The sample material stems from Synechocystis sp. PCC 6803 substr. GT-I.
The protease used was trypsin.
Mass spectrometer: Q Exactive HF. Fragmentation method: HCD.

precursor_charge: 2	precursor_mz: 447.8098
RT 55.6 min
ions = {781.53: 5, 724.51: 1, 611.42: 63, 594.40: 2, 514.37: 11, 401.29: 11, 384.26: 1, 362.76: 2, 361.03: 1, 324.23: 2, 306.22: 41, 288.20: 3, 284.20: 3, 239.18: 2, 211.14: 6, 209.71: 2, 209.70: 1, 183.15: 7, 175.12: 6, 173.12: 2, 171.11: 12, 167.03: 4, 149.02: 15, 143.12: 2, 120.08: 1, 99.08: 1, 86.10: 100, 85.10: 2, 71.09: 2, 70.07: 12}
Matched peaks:
70.07  imm. P
86.10  imm. L/I
143.12  a2
171.11  b2
175.12  y1
183.15  int LP-28
211.14  int LP
284.20  b3
288.20  y2
306.22  y5^2+
324.23  int LPL
362.76  y6^2+
384.26  y3-17
401.29  y3
514.37  y4
594.40  y5-17
611.42  y5
724.51  y6
781.53  y7
Rank 1: LGLPLLIR - 50% or IGLPLLLR - 50%
Mass alone cannot separate the I and L versions.
Observed mass: 893.605 Da